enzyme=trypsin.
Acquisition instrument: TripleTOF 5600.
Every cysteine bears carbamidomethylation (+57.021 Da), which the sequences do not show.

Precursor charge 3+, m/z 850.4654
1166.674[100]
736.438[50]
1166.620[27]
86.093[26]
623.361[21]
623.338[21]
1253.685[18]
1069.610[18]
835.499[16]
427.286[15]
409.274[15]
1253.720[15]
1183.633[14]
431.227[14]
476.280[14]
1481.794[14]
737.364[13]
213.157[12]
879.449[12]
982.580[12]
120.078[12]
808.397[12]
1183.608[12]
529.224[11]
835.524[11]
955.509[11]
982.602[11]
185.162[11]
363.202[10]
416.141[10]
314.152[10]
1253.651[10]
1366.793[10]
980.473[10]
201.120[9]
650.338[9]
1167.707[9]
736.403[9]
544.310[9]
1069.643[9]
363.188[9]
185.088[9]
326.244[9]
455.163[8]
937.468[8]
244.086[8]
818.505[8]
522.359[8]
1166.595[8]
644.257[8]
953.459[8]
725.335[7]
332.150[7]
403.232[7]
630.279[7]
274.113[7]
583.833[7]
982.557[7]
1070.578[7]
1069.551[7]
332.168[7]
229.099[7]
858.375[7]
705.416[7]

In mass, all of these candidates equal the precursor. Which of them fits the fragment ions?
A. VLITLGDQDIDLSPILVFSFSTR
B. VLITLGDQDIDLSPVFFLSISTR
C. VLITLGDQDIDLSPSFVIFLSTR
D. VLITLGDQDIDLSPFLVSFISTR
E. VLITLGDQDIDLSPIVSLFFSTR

The answer is C.

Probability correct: 99%
Explained peaks:
- 363.202: y3
- 476.280: y4
- 623.361: y5
- 736.438: y6
- 835.499: y7
- 982.580: y8
- 1069.610: y9
- 1166.674: y10
- 583.833: y10++
- 1253.685: y11
- 1366.793: y12
- 1481.794: y13
- 213.157: b2
- 326.244: b3
- 427.286: b4
- 955.509: b9
- 1183.633: b11
- 409.274: b4-H2O
- 522.359: b5-H2O
- 1166.595: b11-NH3
- 185.162: a2
- 416.141: internal GDQD
- 431.227: internal PSFV
- 544.310: internal PSFVI